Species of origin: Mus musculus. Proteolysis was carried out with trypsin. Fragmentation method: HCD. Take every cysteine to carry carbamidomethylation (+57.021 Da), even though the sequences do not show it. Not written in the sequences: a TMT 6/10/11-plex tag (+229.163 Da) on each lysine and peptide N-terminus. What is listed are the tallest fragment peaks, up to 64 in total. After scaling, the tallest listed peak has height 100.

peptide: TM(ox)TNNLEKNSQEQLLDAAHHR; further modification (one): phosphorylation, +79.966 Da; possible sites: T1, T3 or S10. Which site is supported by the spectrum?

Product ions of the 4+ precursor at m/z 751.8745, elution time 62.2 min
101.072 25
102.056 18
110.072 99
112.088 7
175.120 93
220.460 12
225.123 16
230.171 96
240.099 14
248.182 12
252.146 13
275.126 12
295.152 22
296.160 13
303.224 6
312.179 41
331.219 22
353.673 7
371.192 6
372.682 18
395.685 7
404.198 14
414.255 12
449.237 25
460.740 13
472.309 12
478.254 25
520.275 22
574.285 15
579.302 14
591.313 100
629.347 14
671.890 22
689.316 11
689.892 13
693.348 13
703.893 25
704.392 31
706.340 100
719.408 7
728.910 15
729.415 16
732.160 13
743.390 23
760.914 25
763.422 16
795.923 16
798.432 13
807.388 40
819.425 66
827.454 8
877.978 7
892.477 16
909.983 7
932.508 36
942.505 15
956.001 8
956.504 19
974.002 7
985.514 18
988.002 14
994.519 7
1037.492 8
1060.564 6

Ion(s) b8^2 at 703.893, b9^2 at 760.914 and b5 at 807.388: match for S10, no match for T3. The ions b8^2 at 703.893, b9^2 at 760.914 and b5 at 807.388 fit S10 and not T1. Assigned site S10: TM(ox)TNNLEKNS(ph)QEQLLDAAHHR.

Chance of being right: 0.99
Peak identities:
y1 175.12
y2 312.18
y3 449.24
y3^2 225.12
y4 520.28
y5 591.31
y5^2 296.16
y6 706.34
y6^2 353.67
y7 819.43
y8 932.51
y9 1060.56
b1 331.22
b2 478.25
b3 579.30
b4 693.35
b5 807.39
b8^2 703.89
b9^2 760.91
y2-17 295.15
y5-17 574.29
y6-17 689.32
b2-64 414.26
b4-64 629.35
b5-64 743.39
b7-64 985.51
b13-98^2 988.00
a1 303.22
internal-HH 275.13
internal-EQL 371.19
internal-KN 472.31
immonium Q 101.07
immonium E 102.06
immonium H 110.07
immonium R-17 112.09
tag ion 230.17
b8^2 13C 704.39